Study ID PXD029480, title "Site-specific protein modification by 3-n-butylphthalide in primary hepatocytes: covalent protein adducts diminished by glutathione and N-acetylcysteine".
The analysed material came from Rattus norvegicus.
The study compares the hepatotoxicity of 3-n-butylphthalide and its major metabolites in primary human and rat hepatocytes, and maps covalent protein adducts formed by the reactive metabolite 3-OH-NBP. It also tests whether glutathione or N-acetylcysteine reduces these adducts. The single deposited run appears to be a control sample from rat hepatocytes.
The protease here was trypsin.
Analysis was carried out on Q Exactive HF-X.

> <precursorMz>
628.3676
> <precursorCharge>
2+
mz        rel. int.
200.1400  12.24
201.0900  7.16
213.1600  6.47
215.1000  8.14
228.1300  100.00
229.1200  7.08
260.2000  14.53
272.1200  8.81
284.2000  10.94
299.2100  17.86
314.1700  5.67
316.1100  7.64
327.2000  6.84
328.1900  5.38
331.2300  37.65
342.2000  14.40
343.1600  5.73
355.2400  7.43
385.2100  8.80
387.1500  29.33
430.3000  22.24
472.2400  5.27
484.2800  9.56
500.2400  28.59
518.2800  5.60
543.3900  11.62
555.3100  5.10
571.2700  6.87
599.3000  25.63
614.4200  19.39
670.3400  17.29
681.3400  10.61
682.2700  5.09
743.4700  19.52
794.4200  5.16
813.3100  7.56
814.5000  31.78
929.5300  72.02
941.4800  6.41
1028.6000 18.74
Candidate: GGLVDAEALVALK
P(correct): 0.99
Other possibilities: -
Formula: C56H98N14O18
Theoretical neutral mass: 1254.7184 Da
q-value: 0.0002
Species: Rattus norvegicus
Precursor neutral mass: 1254.721 Da
Termini: one end was not made by the enzyme
Residues the ladder does not order: G1-L3, L12-K13
Assignments: 228.1300 [b3], 929.5300 [y9], 331.2300 [y3], 814.5000 [y8], 387.1500 [DAEA internal], 430.3000 [y4], 743.4700 [y7], 614.4200 [y6], 1028.6000 [y10], 260.2000 [y2], 200.1400 [a3], 543.3900 [y5], 215.1000 [VD internal], 316.1100 [DAE internal], 327.2000 [b4], 213.1600 [LV internal], 314.1700 [EAL internal]